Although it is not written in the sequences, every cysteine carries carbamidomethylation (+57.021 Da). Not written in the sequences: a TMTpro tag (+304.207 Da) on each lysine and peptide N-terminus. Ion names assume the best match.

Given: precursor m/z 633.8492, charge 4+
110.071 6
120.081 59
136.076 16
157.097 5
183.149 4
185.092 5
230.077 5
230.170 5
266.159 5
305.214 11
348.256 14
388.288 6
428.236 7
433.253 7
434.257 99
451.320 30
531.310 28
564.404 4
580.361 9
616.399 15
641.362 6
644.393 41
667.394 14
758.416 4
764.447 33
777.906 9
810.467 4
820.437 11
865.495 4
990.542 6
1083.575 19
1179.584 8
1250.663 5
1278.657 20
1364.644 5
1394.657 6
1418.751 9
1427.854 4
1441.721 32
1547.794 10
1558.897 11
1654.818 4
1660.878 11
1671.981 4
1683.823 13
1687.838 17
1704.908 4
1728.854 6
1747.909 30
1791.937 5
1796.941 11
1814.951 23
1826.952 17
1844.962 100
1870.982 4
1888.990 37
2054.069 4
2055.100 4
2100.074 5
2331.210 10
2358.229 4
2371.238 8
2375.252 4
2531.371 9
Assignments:
Imm-Y 136.076
PS-CO internal 157.097
PS internal 185.092
cleaved tag 305.214
y5++ 433.253
b1+ 434.257
y1+ 451.320
b2+ 531.310
y2+ 580.361
a3+ 616.399
b3+ 644.393
y3+ 667.394
y4+ 764.447
b5-H2O+ 810.467
y5+ 865.495
b8+ 1179.584
a9+ 1250.663
b9+ 1278.657
b10+ 1441.721
y12+ 1704.908
y13+ 1791.937
y14-H2O+ 1870.982
y14+ 1888.990
Best hit: EPLPSLEAVYLITPSEK with a calcium ion in place of two protons (+37.947 Da); the site is not settled (90%)
Species: Rattus norvegicus
Neutral mass: 2531.368 Da

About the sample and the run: Source organism: Rattus norvegicus. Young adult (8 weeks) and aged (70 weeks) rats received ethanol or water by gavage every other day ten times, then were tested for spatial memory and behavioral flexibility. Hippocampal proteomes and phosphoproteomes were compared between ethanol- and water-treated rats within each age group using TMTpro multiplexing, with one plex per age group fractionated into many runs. Recorded for this sample: material: hippocampus; time: aged (70 weeks old at start); tmt mix: ethanol gavage and water gavage rats; fraction: 17. The protein sample was treated with trypsin for digestion. Note that the instrument was Q Exactive HF.